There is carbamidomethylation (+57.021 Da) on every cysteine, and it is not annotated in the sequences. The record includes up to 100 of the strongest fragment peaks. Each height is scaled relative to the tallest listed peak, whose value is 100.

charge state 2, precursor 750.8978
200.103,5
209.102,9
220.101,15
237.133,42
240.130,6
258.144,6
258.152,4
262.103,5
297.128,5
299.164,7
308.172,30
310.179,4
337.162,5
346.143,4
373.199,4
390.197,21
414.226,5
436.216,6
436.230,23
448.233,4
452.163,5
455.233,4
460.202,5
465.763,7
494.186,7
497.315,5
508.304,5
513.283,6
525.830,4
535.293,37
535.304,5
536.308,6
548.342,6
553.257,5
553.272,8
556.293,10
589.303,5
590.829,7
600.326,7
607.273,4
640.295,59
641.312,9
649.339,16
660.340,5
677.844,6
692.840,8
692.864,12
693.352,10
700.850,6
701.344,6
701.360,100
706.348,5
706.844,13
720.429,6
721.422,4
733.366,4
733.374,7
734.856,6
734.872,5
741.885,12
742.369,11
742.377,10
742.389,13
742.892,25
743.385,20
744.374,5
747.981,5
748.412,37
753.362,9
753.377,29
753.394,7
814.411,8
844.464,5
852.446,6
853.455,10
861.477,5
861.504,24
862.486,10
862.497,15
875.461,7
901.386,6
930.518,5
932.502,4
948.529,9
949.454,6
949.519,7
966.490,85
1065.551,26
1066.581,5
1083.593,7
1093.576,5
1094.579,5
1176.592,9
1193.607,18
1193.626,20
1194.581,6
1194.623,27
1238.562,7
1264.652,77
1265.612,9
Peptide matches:
1. VHAQVNVLSYNEK (99%)
Error: +5.2 ppm
Matched intensity: 59%
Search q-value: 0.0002
From protein: Proteasome subunit alpha (NEF87_002554, A0ABY6HRY4)
Location: 88-100
Species: Candidatus Lokiarchaeum
Precursor neutral mass: 1499.781 Da
Order not shown by the fragments: N11-E12
Assignments:
mz,ion
390.20,y3
553.26,y4
640.30,y5
753.38,y6
852.45,y7
966.49,y8
1065.55,y9
1193.61,y10
1264.65,y11
701.36,y12 2+
237.13,b2
308.17,b3
436.23,b4
535.30,b5
649.34,b6
748.41,b7
861.50,b8
948.53,b9
556.29,b10 2+
677.84,b12 2+
258.14,y2-H2O
949.45,y8-NH3
1176.59,y10-NH3
692.84,y12-NH3 2+
844.46,b8-NH3
930.52,b9-H2O
465.76,b9-H2O 2+
1093.58,b10-H2O
1094.58,b10-NH3
741.89,precursor-H2O 2+
742.38,precursor-NH3 2+
200.10,internal AQ
209.10,internal HA
337.16,internal HAQ
494.19,internal SYNE
742.39,precursor-H2O 2+ isotope

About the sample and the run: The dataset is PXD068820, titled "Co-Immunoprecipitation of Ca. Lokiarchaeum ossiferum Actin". Organism of origin: Candidatus Lokiarchaeum ossiferum. Sample details: material: formaldehyde-crosslinked cell lysate; treatment: IgG beads (control); extract: immunoprecipitation, on-bead digest. Proteins were subjected to digestion with trypsin. Analysis was carried out on timsTOF HT.